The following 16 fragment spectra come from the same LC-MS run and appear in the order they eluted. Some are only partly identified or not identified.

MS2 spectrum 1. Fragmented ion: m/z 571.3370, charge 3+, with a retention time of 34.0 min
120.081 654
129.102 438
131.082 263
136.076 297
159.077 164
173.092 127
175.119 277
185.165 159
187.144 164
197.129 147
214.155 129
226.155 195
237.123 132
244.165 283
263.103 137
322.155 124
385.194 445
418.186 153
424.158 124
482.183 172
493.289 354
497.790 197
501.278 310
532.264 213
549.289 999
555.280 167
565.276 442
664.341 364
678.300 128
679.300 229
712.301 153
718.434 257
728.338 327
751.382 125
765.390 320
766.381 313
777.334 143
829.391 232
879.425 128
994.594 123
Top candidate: PRPAAPKPAGNIANLPK (possible)
Precursor neutral mass: 1710.989 Da
Fragment matches: 244.165 -> y2; 497.790 -> y10^2; 493.289 -> b5; 718.434 -> b7; 129.102 -> y1-H2O; 226.155 -> y2-H2O

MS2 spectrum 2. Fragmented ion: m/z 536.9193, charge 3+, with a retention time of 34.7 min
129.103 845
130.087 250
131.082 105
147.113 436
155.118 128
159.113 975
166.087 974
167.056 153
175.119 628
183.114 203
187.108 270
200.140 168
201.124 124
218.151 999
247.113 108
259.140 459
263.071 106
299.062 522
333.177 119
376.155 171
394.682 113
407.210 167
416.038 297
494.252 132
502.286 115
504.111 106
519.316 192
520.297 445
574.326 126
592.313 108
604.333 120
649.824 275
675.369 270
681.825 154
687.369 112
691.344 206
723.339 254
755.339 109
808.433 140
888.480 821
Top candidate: VM(ox)DLM(diox)VHMATVDAK (unlikely) / VMDLM(diox)VHM(ox)ATVDAK (unlikely)
The peaks do not settle the modification site.
Precursor neutral mass: 1607.736 Da
Fragment matches, assuming the first: 147.113 -> y1; 218.151 -> y2; 333.177 -> y3; 604.333 -> y6; 681.825 -> y12^2; 755.339 -> y13^2; 247.113 -> b2; 129.103 -> y1-H2O; 130.087 -> y1-NH3; 200.140 -> y2-H2O; 201.124 -> y2-NH3; 723.339 -> y13-CH4SO^2; 183.114 -> b2-CH4SO; 376.155 -> internal M(ox)DL

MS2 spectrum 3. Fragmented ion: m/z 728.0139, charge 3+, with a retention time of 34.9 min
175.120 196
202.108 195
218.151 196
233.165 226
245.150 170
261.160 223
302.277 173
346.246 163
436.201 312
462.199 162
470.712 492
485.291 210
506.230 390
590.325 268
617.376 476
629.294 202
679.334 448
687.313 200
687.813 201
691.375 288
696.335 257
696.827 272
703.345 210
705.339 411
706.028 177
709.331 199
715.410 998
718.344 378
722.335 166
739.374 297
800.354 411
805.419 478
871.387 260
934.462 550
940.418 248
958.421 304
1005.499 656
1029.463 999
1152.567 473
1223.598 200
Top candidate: RLDEDGNASAFAENTAESRK picked at isotope +1 (confident)
Mods: none | Molecular formula: C88H141N29O36 | Intensity explained: 51% | Bonds covered: 10 of 19 | Precursor neutral mass: 2181.020 Da (M+1 peak)
Fragment matches: 590.325 -> y5; 691.375 -> y6; 805.419 -> y7; 934.462 -> y8; 1005.499 -> y9; 1152.567 -> y10; 1223.598 -> y11; 629.294 -> b5; 800.354 -> b7; 871.387 -> b8; 436.201 -> b8^2; 958.421 -> b9; 1029.463 -> b10; 940.418 -> b9-H2O; 470.712 -> b9-H2O^2; 506.230 -> b10-H2O^2; 462.199 -> internal FAEN

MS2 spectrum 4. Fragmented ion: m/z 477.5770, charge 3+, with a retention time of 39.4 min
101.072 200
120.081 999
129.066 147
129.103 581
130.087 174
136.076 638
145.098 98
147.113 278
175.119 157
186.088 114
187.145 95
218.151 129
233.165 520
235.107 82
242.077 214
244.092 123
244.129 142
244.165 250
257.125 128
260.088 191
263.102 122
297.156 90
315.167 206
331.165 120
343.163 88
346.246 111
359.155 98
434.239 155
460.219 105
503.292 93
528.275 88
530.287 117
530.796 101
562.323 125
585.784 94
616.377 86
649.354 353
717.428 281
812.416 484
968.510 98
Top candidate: LFN(deam)SGVYSTDKAK (confident)
Mods: deamidation on N3 | Molecular formula: C64H99N15O22 | Mass error: +0.2 ppm | Intensity explained: 69% | Bonds covered: 9 of 12 | Precursor neutral mass: 1429.709 Da
Fragment matches: 147.113 -> y1; 218.151 -> y2; 346.246 -> y3; 562.323 -> y5; 649.354 -> y6; 812.416 -> y7; 968.510 -> y9; 528.275 -> y10^2; 585.784 -> y11^2; 129.103 -> y1-H2O; 130.087 -> y1-NH3; 233.165 -> a2; 235.107 -> internal FN(deam)-CO; 242.077 -> internal N(deam)SG-H2O; 244.129 -> internal DK; 260.088 -> internal N(deam)SG; 263.102 -> internal FN(deam); 315.167 -> internal DKA; 359.155 -> internal N(deam)SGV; 120.081 -> immonium F; 136.076 -> immonium Y

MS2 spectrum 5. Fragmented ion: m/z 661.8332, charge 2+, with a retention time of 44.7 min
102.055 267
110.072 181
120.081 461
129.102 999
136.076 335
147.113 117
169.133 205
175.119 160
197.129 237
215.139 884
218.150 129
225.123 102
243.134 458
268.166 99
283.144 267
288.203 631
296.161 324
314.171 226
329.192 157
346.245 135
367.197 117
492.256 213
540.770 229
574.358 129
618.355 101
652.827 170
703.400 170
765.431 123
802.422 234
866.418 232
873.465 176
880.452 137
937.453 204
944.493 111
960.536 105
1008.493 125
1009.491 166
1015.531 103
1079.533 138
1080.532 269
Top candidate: ELAAAGM(ox)AVYGPR picked at isotope +1 (confident)
Mods: oxidation on M7 | Molecular formula: C57H92N16O18S | Intensity explained: 50% | Bonds covered: 7 of 12 | Precursor neutral mass: 1321.652 Da (M+1 peak)
Fragment matches: 175.119 -> y1; 329.192 -> y3; 492.256 -> y4; 866.418 -> y8; 937.453 -> y9; 1008.493 -> y10; 1079.533 -> y11; 243.134 -> b2; 314.171 -> b3; 802.422 -> y8-CH4SO; 944.493 -> y10-CH4SO; 1015.531 -> y11-CH4SO; 225.123 -> b2-H2O; 296.161 -> b3-H2O; 367.197 -> b4-H2O; 102.055 -> a1; 215.139 -> a2; 136.076 -> immonium Y; 1009.491 -> y10 isotope; 1080.532 -> y11 isotope

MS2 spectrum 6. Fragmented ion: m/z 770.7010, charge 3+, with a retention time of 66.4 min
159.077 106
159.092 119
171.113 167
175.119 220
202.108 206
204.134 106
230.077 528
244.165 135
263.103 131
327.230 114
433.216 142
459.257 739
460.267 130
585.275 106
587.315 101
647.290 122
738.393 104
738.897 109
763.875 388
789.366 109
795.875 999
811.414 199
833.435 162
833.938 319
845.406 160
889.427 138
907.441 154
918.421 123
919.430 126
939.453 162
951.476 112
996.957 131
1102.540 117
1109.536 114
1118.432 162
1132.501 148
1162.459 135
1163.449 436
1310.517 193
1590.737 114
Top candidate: LGFDTSVPSLHM(ox)C(pam)FTGAPGTGK (unlikely)
Precursor neutral mass: 2309.081 Da
Fragment matches: 204.134 -> y2; 459.257 -> y5; 587.315 -> y7; 647.290 -> y12^2; 1590.737 -> y15; 795.875 -> y15^2; 845.406 -> y16^2; 939.453 -> y18^2; 996.957 -> y19^2; 171.113 -> b2; 763.875 -> y15-CH4SO^2

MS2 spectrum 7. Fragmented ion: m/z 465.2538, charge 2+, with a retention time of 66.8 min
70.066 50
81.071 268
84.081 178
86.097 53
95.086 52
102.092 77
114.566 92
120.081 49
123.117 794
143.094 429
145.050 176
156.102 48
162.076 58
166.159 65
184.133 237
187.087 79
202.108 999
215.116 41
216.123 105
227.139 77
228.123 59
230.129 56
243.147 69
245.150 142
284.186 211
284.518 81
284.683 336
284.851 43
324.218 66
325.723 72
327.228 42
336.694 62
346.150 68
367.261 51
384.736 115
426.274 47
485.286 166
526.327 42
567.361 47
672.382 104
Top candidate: no peptide assigned
Precursor neutral mass: 928.493 Da

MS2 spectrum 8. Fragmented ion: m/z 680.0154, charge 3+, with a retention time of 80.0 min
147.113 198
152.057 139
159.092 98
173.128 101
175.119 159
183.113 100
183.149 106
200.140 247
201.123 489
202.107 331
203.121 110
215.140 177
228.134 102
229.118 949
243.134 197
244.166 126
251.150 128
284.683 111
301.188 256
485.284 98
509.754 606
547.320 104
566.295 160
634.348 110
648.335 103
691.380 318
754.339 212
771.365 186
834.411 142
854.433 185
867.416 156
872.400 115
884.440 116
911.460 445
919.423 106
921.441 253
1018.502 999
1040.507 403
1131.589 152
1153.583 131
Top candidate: NLGNSGVEIIEGYGSFVGPK picked at isotope +1 (confident)
Mods: none | Molecular formula: C91H141N23O30 | Intensity explained: 36% | Bonds covered: 12 of 19 | Precursor neutral mass: 2037.024 Da (M+1 peak)
Fragment matches: 147.113 -> y1; 244.166 -> y2; 301.188 -> y3; 547.320 -> y5; 634.348 -> y6; 691.380 -> y7; 854.433 -> y8; 911.460 -> y9; 1040.507 -> y10; 1153.583 -> y11; 228.134 -> b2; 771.365 -> b8; 884.440 -> b9; 754.339 -> b8-NH3; 867.416 -> b9-NH3; 200.140 -> a2

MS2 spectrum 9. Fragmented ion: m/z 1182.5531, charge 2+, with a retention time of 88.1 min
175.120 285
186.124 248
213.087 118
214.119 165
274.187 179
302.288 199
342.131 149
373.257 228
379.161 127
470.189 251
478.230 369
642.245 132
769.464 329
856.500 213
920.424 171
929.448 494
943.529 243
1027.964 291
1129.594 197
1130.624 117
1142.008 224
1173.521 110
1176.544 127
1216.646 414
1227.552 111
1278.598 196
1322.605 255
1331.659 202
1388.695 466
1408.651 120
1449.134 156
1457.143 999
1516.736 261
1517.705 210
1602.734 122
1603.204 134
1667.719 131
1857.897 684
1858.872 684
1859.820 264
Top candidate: VGEGYPDEQGN(deam)SWSSPLWVVR picked at isotope +1 (probable)
Mods: deamidation on N11 | Molecular formula: C106H151N27O35 | Intensity explained: 48% | Bonds covered: 12 of 20 | Precursor neutral mass: 2363.092 Da (M+1 peak)
Fragment matches: 175.120 -> y1; 274.187 -> y2; 373.257 -> y3; 769.464 -> y6; 856.500 -> y7; 943.529 -> y8; 1129.594 -> y9; 1216.646 -> y10; 1331.659 -> y11; 1388.695 -> y12; 1516.736 -> y13; 1857.897 -> y16; 929.448 -> y16^2; 920.424 -> y16-H2O^2; 1173.521 -> parent-NH3^2; 213.087 -> internal PD; 342.131 -> internal PDE; 470.189 -> internal PDEQ

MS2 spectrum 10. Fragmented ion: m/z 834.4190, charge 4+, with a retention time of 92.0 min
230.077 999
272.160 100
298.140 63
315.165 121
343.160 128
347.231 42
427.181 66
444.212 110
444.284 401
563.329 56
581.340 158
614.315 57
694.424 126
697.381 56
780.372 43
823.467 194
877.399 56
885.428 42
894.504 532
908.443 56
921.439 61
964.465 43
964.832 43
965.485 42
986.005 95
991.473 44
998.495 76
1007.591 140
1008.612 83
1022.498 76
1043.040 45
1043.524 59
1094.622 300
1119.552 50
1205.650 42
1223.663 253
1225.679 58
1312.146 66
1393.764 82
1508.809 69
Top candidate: N(deam)NITGLVDYMKNPTTYDGLESIAEIHPSIK (possible) / NN(deam)ITGLVDYMKNPTTYDGLESIAEIHPSIK (possible)
The peaks do not settle the modification site.
Precursor neutral mass: 3333.647 Da
Fragment matches, assuming the first: 347.231 -> y3; 444.284 -> y4; 581.340 -> y5; 694.424 -> y6; 823.467 -> y7; 894.504 -> y8; 1007.591 -> y9; 1094.622 -> y10; 1223.663 -> y11; 1393.764 -> y13; 697.381 -> y13^2; 1508.809 -> y14; 986.005 -> y18^2; 1043.040 -> y19^2; 230.077 -> b2; 343.160 -> b3; 444.212 -> b4; 614.315 -> b6; 991.473 -> b9; 964.465 -> b26^3; 563.329 -> y5-H2O; 1205.650 -> y11-H2O; 427.181 -> b4-NH3; 315.165 -> a3; 272.160 -> internal ITG

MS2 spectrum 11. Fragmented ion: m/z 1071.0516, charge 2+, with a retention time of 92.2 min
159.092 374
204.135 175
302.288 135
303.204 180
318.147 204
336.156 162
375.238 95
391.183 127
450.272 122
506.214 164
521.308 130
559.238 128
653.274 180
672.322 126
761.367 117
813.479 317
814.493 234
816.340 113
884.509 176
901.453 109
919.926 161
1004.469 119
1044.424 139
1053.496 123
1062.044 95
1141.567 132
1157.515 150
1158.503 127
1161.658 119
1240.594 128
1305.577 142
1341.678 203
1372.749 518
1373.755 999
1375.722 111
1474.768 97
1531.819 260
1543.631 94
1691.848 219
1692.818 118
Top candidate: SFTLC(cam)GTPDYLAPELVLSR picked at isotope +2 (likely)
Precursor neutral mass: 2140.089 Da (M+2 peak)
Fragment matches: 375.238 -> y3; 813.479 -> y7; 884.509 -> y8; 1372.749 -> y12; 336.156 -> b3; 318.147 -> b3-H2O; 1373.755 -> y12 isotope

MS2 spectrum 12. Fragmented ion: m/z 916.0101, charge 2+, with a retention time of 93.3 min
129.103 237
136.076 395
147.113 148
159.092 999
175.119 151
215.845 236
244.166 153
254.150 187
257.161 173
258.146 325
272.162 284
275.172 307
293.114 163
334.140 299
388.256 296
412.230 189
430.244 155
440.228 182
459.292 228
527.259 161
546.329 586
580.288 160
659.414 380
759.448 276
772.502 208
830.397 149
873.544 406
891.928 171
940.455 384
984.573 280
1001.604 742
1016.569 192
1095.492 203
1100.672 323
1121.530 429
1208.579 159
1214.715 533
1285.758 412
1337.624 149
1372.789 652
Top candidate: LGTWSANVQTLLSAIQK picked at isotope +1 (confident)
Mods: none | Molecular formula: C82H136N22O25 | Intensity explained: 71% | Bonds covered: 14 of 16 | Precursor neutral mass: 1830.006 Da (M+1 peak)
Fragment matches: 147.113 -> y1; 275.172 -> y2; 388.256 -> y3; 459.292 -> y4; 546.329 -> y5; 659.414 -> y6; 772.502 -> y7; 873.544 -> y8; 1001.604 -> y9; 1100.672 -> y10; 1214.715 -> y11; 1285.758 -> y12; 1372.789 -> y13; 272.162 -> b3; 129.103 -> y1-H2O; 257.161 -> y2-H2O; 258.146 -> y2-NH3; 984.573 -> y9-NH3; 254.150 -> b3-H2O; 440.228 -> b4-H2O; 527.259 -> b5-H2O; 940.455 -> b9-NH3; 244.166 -> a3; 159.092 -> immonium W

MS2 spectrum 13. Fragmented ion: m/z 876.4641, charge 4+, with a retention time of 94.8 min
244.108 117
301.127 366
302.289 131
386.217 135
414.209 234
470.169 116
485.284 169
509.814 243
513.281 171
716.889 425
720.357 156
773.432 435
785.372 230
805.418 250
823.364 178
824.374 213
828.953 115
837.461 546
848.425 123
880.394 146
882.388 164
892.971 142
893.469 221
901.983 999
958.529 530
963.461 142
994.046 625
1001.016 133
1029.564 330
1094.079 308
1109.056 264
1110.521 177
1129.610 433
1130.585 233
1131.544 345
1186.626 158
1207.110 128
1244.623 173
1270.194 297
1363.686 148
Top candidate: GWGLVTYADPAIAEAAIEQLNNADLGGRPIHIR picked at isotope +1 (confident)
Mods: none | Molecular formula: C156H245N45O47 | Intensity explained: 73% | Bonds covered: 17 of 32 | Precursor neutral mass: 3501.827 Da (M+1 peak)
Fragment matches: 509.814 -> y9^2; 716.889 -> y13^2; 773.432 -> y14^2; 837.461 -> y15^2; 901.983 -> y16^2; 958.529 -> y17^2; 994.046 -> y18^2; 1029.564 -> y19^2; 1094.079 -> y20^2; 1129.610 -> y21^2; 1270.194 -> y24^2; 244.108 -> b2; 301.127 -> b3; 414.209 -> b4; 513.281 -> b5; 848.425 -> b8; 963.461 -> b9; 1131.544 -> b11; 1244.623 -> b12; 828.953 -> y15-NH3^2; 892.971 -> y16-H2O^2; 893.469 -> y16-NH3^2; 386.217 -> a4; 485.284 -> a5

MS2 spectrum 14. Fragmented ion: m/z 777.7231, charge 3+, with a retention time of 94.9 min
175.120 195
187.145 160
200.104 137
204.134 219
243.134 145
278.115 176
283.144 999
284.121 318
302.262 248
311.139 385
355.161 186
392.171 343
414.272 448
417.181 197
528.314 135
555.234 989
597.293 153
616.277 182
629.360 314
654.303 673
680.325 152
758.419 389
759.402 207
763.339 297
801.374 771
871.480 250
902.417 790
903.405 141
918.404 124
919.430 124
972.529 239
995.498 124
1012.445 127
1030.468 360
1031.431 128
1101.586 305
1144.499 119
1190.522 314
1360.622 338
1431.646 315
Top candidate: AQC(pam)ELFPADALETLETNPLGK (likely)
Precursor neutral mass: 2330.147 Da
Fragment matches: 204.134 -> y2; 414.272 -> y4; 528.314 -> y5; 629.360 -> y6; 758.419 -> y7; 871.480 -> y8; 972.529 -> y9; 1101.586 -> y10; 200.104 -> b2; 616.277 -> b5; 763.339 -> b6; 284.121 -> internal PAD; 355.161 -> internal PADA; 417.181 -> internal C(pam)EL

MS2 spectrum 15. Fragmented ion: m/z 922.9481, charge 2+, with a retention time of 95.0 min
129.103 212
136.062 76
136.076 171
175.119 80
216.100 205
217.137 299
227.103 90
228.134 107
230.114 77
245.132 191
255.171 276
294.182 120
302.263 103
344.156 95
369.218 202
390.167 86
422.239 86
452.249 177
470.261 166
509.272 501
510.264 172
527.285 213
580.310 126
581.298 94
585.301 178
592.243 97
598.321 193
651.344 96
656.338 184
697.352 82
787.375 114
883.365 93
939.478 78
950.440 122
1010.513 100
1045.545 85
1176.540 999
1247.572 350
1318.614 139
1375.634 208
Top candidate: (fo)-LINTGAAPEYMAYQFK (likely)
Precursor neutral mass: 1843.882 Da
Fragment matches: 294.182 -> y2; 422.239 -> y3; 585.301 -> y4; 656.338 -> y5; 787.375 -> y6; 950.440 -> y7; 1176.540 -> y9; 1247.572 -> y10; 1318.614 -> y11; 1375.634 -> y12; 255.171 -> b2; 369.218 -> b3; 470.261 -> b4; 527.285 -> b5; 598.321 -> b6; 129.103 -> y1-H2O; 452.249 -> b4-H2O; 509.272 -> b5-H2O; 510.264 -> b5-NH3; 580.310 -> b6-H2O; 581.298 -> b6-NH3; 651.344 -> b7-H2O; 227.103 -> internal PE; 228.134 -> internal IN; 230.114 -> internal TGA; 344.156 -> internal NTGA; 390.167 -> internal PEY; 592.243 -> internal PEYMA; 136.076 -> immonium Y

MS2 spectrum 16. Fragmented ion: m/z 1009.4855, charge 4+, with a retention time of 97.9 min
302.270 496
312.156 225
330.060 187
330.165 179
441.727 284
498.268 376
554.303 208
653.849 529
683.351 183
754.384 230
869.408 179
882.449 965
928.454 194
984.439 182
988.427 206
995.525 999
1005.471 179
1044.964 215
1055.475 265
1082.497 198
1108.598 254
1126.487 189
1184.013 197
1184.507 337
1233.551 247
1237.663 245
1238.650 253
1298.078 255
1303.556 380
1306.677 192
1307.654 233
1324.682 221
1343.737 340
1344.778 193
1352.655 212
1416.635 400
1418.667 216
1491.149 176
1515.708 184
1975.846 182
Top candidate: IGHFVEAQILESIEVDYIDESEVLTM(ox)ADEDNHINK picked at isotope +3 (confident)
Mods: oxidation on M26 | Molecular formula: C175H271N43O64S | Intensity explained: 77% | Bonds covered: 20 of 34 | Precursor neutral mass: 4033.913 Da (M+3 peak)
Fragment matches: 869.408 -> y7; 984.439 -> y8; 1055.475 -> y9; 1303.556 -> y11; 1416.635 -> y12; 1515.708 -> y13; 1975.846 -> y17; 988.427 -> y17^2; 1044.964 -> y18^2; 1126.487 -> y19^2; 1184.013 -> y20^2; 1233.551 -> y21^2; 1298.078 -> y22^2; 554.303 -> b5; 683.351 -> b6; 754.384 -> b7; 882.449 -> b8; 441.727 -> b8^2; 995.525 -> b9; 498.268 -> b9^2; 1108.598 -> b10; 1237.663 -> b11; 1324.682 -> b12; 1184.507 -> y10-H2O; 1306.677 -> b12-H2O; 1307.654 -> b12-NH3; 653.849 -> b12-H2O^2; 312.156 -> internal LES-H2O; 330.165 -> internal LES

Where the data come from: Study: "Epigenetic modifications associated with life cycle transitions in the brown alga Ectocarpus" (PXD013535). In terms of species, the sample is from Ectocarpus siliculosus. Sample details: strain: Ec32; material: histones from isolated nuclei; extract: acid-extracted histones, SDS-PAGE gel band, protease digest. The proteins were cleaved with trypsin. Spectra were acquired by HCD fragmentation; the instrument was Q Exactive HF-X.